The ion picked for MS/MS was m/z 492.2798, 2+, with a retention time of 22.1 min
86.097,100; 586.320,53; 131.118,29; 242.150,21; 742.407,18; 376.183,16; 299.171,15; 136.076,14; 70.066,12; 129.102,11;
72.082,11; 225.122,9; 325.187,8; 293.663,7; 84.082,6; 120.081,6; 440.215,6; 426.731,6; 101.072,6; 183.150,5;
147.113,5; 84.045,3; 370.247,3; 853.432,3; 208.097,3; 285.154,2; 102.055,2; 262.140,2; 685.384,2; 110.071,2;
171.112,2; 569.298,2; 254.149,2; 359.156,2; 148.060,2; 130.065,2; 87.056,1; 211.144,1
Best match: LQGVPINDK
Confidence in the match: confident, 99%
Precursor error: +0.3 ppm
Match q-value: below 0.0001
Residues whose order the peaks leave open: L1-Q2, P5-I6
Fragment matches: 70.07: immonium P, 72.08: immonium V, 84.05: immonium Q-NH3, 84.08: immonium K-NH3, 86.10: immonium L/I, 87.06: immonium N, 101.07: immonium Q, 129.10: y1-H2O, 147.11: y1, 183.15: internal PI-CO, 211.14: internal PI, 225.12: b2-NH3, 242.15: b2, 254.15: internal GVP, 262.14: y2, 285.15: internal QGV, 293.66: y5^2, 299.17: b3, 325.19: internal PIN, 359.16: y3-NH3, 376.18: y3, 426.73: y8-H2O^2, 440.22: internal PIND, 569.30: y5-NH3, 586.32: y5, 685.38: y6, 742.41: y7

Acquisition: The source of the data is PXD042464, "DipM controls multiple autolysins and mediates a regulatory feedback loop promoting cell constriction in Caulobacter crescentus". Species of origin: Caulobacter vibrioides. Proteins were proteolysed with trypsin. Setup: Q Exactive Plus, HCD.